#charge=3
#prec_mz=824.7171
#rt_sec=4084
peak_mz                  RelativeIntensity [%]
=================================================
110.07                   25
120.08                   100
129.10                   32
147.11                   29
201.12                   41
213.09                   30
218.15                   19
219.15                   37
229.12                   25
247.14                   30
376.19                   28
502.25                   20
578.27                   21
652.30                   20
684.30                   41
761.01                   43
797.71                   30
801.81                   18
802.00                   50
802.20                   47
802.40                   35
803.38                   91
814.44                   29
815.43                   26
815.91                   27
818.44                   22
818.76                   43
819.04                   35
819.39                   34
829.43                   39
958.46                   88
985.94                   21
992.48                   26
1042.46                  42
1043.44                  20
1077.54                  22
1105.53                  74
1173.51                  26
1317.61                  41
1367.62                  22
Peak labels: {"immonium H": 110.07, "immonium F": 120.08, "y(1)-H2O": 129.10, "y(1)": 147.11, "y(2)-NH3": 201.12, "internal-PD": 213.09, "y(2)": 218.15, "internal-DL": 229.12, "y(4)": 502.25, "y(10)++": 578.27, "y(12)-CH4SO++": 652.30, "y(12)++": 684.30, "precursor-CH4SO+++": 803.38, "precursor-NH3+++": 819.04, "b(7)": 829.43, "b(8)": 958.46, "b(17)++": 985.94, "a(9)": 1077.54, "b(9)": 1105.53, "b(11)": 1317.61, "y(12)": 1367.62}
Top hit: LRFPAEDEFPDLSSHNN(+0.98)HM(+15.99)AK (confidence 0.50); LRFPAEDEFPDLSSHN(+0.98)NHM(+15.99)AK (confidence 0.25); LRFPAEDEFPDLSSHNN(+0.98)H(+15.99)MAK (confidence 0.10)
These differ only in where the modification sits.
Protein match: Creatine kinase B-type (Ckb, Q04447)
Protein positions: 12-32

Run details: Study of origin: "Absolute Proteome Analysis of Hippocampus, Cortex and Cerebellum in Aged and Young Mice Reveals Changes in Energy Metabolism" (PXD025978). Sample origin: Mus musculus. Conditions of this sample: strain: C57BL/10J; extract: SDS lysate, MED FASP LysC and trypsin digest. Digestion protease: trypsin. Spectra from Q Exactive HF, fragmentation method HCD.